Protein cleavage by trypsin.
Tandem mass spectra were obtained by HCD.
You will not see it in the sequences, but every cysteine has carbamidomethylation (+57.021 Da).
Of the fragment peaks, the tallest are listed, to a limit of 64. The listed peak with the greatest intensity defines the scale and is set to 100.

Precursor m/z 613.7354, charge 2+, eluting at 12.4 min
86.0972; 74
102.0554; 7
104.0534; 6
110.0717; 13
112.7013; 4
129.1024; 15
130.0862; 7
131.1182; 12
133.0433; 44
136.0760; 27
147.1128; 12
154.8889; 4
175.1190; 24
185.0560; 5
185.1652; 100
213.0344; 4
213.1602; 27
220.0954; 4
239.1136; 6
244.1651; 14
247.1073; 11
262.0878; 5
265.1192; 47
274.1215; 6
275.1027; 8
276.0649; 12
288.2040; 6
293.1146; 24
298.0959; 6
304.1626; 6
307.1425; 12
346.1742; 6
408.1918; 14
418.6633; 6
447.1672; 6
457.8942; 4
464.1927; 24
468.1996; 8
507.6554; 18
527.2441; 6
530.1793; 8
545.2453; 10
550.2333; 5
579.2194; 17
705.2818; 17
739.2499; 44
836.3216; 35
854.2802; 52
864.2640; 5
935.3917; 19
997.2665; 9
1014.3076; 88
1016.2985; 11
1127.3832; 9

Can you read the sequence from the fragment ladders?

The precursor at m/z 613.7354, charge 2+, has a neutral mass of 1225.456 Da.

y fragments, read from the C-terminus, starting with one water and one proton (19.018):
y1 175.1190: +156.1012 = R
y2 304.1626: +129.0436 = E
y3 464.1927: +160.0301 = C(+57.02)
y4 579.2194: +115.0267 = D
y5 739.2499: +160.0305 = C(+57.02)
y6 854.2802: +115.0303 = D
y7 1014.3076: +160.0274 = C(+57.02)
y8 1127.3832: +113.0756 = L/I
How far from the last y ion to MH+? 99.08 = V

matched_peptide = VLCDCDCER; calculated_mass = 1225.453 Da. The steps do not tell L from I, so the letters chosen there are not shown by the ladders.

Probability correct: 99%
Fragment ions: 175.1190 = y1+ +R, 304.1626 = y2+ +E, 464.1927 = y3+ +C, 579.2194 = y4+ +D, 739.2499 = y5+ +C, 854.2802 = y6+ +D, 1014.3076 = y7+ +C, 507.6554 = y7++, 1127.3832 = y8+ +L, 213.1602 = b2+ +VL, 447.1672 = y3-NH3+, 185.1652 = a2+, 274.1215 = int(LC), 276.0649 = int(CD), 86.0972 = imm. L/I, 102.0554 = imm. E, 133.0433 = imm. C(cam)
Apparently also in the isolation window: EYVMCHTCK, charge 2, m/z 614.26; its peaks: 147.1128 = y1+, 293.1146 = b2+, 307.1425 = y2+, 408.1918 = y3+, 705.2818 = y5+, 836.3216 = y6+, 935.3917 = y7+